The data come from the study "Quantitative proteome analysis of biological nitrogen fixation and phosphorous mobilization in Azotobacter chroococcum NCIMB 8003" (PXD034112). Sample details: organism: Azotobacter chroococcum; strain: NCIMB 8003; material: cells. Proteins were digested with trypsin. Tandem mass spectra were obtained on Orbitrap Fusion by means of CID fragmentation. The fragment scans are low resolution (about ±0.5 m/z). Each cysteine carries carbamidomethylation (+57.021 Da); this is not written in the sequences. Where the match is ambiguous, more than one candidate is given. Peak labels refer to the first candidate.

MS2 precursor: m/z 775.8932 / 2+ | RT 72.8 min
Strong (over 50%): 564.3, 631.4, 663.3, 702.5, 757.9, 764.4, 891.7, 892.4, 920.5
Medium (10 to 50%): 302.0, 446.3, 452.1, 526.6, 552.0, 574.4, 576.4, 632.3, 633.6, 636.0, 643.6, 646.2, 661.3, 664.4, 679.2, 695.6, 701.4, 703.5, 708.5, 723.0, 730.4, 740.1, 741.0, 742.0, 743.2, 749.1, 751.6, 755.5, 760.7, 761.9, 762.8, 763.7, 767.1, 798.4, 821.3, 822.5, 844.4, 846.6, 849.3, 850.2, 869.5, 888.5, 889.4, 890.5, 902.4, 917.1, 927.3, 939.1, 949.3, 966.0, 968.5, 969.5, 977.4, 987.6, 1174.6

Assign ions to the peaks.
y4 446.3
y5 +Q 574.4
y6 +G 631.4
y7 +A 702.5
y9 +DA 888.5
y10 +V 987.6
b2 +DW 302.0
b4 +YV 564.3
b5 +V 663.3
b7 +DA 849.3
b8 +A 920.5
b9 +G 977.4
y8-H2O 755.5
b8-H2O 902.4
precursor-H2O 2+ 767.1
y6 13C 632.3
b5 13C 664.4
y7 13C 703.5
y9 13C 889.4

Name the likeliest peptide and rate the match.
  DWYVVDAAGQTLGR: 99%

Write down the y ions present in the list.
y4, y5, y6, y7, y9 and y10.

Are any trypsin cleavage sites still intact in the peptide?
Zero.